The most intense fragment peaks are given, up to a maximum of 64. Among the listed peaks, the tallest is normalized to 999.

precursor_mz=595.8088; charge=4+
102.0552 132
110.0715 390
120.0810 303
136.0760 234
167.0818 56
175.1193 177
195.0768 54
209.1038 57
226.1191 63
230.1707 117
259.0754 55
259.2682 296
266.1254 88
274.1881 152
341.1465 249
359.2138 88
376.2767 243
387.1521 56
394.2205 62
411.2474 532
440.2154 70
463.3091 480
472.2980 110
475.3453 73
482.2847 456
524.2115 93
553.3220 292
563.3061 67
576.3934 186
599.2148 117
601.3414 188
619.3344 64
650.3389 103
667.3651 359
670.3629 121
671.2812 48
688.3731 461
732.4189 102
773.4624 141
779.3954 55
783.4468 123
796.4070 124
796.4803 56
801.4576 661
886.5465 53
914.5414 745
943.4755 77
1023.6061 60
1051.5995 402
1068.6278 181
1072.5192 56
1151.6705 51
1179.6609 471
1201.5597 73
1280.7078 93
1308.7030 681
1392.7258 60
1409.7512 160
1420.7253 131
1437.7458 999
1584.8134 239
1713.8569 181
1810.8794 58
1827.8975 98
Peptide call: (+229.16)-ELESLIHQEEFENAAHVR
Confidence: confident, 99%
Mods: a TMT 6/10/11-plex tag on the N-terminus | Formula: C101[13C]4H163N28[15N]O34 | Calculated monoisotopic mass: 2379.2022 Da | Precursor mass error: +1.6 ppm | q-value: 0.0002 | Neutral mass: 2379.206 Da | Order taken from the database: none
Matched peaks:
102.0552  imm. E
110.0715  imm. H
120.0810  imm. F
175.1193  y1
209.1038  int(AH)
230.1707  tag ion
266.1254  int(HQ)
274.1881  y2
359.2138  b1
387.1521  int(QEE)
394.2205  y3-NH3
411.2474  y3
472.2980  b2
482.2847  y4
524.2115  int(HQEE)
553.3220  y5
601.3414  b3
650.3389  y6-NH3
667.3651  y6
670.3629  b4-H2O
688.3731  b4
773.4624  a5
783.4468  b5-H2O
796.4070  y7
801.4576  b5
886.5465  a6
914.5414  b6
943.4755  y8
1023.6061  a7
1051.5995  b7
1072.5192  y9
1151.6705  a8
1179.6609  b8
1201.5597  y10
1280.7078  a9
1308.7030  b9
1409.7512  a10
1420.7253  b10-NH3
1437.7458  b10
1584.8134  b11
1713.8569  b12
1810.8794  b13-NH3
1827.8975  b13

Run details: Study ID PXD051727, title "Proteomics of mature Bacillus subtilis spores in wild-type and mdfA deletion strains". The analysed material came from Bacillus subtilis PY79. Recorded for this sample: strain: PY79; material: mature spores; extract: high pH reversed-phase peptide fraction; fraction: 2. enzyme=trypsin. The measurements were made on Orbitrap Fusion.